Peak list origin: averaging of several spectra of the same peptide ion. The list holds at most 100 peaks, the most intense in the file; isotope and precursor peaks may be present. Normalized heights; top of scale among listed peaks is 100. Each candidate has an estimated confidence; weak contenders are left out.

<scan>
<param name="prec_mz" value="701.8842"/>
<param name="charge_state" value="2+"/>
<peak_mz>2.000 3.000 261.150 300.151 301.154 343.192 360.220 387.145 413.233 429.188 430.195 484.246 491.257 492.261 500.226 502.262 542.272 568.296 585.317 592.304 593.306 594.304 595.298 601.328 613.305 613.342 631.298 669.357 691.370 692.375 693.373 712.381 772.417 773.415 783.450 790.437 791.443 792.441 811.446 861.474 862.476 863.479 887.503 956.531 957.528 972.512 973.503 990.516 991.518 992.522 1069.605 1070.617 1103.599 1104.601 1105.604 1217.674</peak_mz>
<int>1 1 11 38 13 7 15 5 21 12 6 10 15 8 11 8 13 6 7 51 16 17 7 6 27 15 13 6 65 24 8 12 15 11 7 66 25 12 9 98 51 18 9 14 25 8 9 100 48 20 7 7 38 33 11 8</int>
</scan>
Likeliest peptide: GEILEAVVTMVNK [0.99]
Modified residues: none
Share of listed intensity explained: 84%
Cleavages seen: 9 of 12
Order not shown by the fragments: G1-I3, N12-K13
Annotation:
| m/z | ion |
|---|---|
| 261.150 | y2 |
| 360.220 | y3 |
| 491.257 | y4 |
| 592.304 | y5 |
| 691.370 | y6 |
| 790.437 | y7 |
| 861.474 | y8 |
| 990.516 | y9 |
| 1103.599 | y10 |
| 300.151 | b3 |
| 413.233 | b4 |
| 542.272 | b5 |
| 613.305 | b6 |
| 712.381 | b7 |
| 811.446 | b8 |
| 343.192 | y3-NH3 |
| 772.417 | y7-H2O |
| 972.512 | y9-H2O |
| 595.298 | b6-H2O |
| 585.317 | a6 |
| 783.450 | a8 |
| 301.154 | b3+i |
| 492.261 | y4+i |
| 593.306 | y5+i |
| 692.375 | y6+i |
| 693.373 | y6+2i |
| 773.415 | y7-H2O+i |
| 791.443 | y7+i |
| 792.441 | y7+2i |
| 862.476 | y8+i |
| 863.479 | y8+2i |
| 973.503 | y9-H2O+i |
| 991.518 | y9+i |
| 992.522 | y9+2i |
| 1104.601 | y10+i |
| 1105.604 | y10+2i |

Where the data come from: Derived from Zea mays. Acquired with CID fragmentation.